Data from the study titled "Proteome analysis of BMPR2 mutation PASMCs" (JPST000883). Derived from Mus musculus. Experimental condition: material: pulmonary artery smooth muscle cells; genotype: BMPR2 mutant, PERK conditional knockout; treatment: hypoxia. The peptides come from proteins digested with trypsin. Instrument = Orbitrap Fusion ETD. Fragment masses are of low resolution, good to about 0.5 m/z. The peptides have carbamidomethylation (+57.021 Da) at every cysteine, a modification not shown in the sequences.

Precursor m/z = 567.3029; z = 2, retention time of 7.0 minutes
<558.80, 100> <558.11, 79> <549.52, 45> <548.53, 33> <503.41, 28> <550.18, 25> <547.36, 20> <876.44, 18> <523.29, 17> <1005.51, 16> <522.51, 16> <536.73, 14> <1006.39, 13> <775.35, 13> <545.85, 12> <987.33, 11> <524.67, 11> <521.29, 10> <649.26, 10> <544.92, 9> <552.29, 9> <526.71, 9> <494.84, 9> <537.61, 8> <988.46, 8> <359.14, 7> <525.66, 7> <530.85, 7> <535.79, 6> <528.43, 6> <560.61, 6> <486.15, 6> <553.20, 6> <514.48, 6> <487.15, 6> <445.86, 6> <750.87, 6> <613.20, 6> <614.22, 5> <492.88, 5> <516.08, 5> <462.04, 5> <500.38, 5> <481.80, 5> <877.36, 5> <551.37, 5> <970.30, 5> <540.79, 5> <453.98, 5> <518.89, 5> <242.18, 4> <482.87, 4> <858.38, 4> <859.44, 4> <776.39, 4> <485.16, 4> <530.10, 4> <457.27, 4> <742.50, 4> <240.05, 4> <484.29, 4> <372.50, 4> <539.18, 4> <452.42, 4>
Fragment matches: 521.29 is y4, 649.26 is y5, 876.44 is y7, 1005.51 is y8, 503.41 is y8(2+), 485.16 is b4, 742.50 is b6, 987.33 is b8, 858.38 is y7-H2O, 240.05 is b2-H2O, 457.27 is a4, 558.11 is prec-H2O(2+), 877.36 is y7 isotope, 1006.39 is y8 isotope
Potential peptides:
1. KENIKENMK (prob. 99%)
Modified residues: none
Calculated monoisotopic mass: 1132.5910 Da
Precursor mass error: +0.2 ppm
Matched intensity: 29%
Bond coverage: 6 of 8
Protein: Cytosolic phospholipase A2 (Pla2g4a, P47713)
Measured neutral mass: 1132.591 Da